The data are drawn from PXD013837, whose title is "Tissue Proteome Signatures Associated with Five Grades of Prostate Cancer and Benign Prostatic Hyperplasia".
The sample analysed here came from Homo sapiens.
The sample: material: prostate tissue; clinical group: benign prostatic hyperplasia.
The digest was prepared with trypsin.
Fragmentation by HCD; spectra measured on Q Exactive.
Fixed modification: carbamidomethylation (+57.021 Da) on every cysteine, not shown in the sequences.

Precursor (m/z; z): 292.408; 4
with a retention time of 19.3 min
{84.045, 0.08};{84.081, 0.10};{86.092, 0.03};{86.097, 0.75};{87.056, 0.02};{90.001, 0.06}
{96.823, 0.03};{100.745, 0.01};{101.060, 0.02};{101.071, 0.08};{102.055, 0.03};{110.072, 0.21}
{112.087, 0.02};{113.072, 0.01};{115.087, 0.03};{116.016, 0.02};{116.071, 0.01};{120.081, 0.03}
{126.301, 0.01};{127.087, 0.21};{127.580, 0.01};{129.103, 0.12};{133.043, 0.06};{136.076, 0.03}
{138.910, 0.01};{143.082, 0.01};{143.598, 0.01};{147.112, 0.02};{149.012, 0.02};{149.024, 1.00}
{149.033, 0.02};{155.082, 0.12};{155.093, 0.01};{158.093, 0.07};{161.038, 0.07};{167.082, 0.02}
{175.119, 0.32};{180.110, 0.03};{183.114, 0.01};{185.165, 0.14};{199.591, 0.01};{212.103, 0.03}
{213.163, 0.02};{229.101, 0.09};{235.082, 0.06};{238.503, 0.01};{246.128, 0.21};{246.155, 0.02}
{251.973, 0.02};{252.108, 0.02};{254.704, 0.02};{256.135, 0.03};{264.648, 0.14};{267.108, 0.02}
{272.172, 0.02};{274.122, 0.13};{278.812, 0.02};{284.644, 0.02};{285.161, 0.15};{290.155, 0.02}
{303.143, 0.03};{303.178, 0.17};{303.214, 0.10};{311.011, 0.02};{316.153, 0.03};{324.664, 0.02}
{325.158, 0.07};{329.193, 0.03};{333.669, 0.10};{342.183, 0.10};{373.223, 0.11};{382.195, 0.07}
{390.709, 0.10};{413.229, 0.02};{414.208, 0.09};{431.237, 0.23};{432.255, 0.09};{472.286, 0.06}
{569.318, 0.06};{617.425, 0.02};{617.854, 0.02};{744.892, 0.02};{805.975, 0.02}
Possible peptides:
1. CIIPNHEKR, probability 99%
Modified residues: only the fixed ones; Molecular formula: C49H83N17O14S; Monoisotopic mass: 1165.6026 Da; Intensity explained: 43%; Cleavages seen: 7 of 8; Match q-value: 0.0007; Neutral mass: 1165.603 Da
Annotated peaks:
ion	m/z
imm. E-H2O	84.045
imm. K-NH3	84.081
imm. L/I	86.097
imm. N	87.056
imm. E	102.055
imm. H	110.072
imm. R-NH3	112.087
a1+	133.043
y2-NH3++	143.598
y1-NH3+	158.093
y1+	175.119
a2+	246.128
b2+	274.122
y4++	285.161
y2+	303.214
y5-NH3++	333.669
y5++	342.183
y6-NH3++	382.195
y6++	390.709
y3+	432.255
y4+	569.318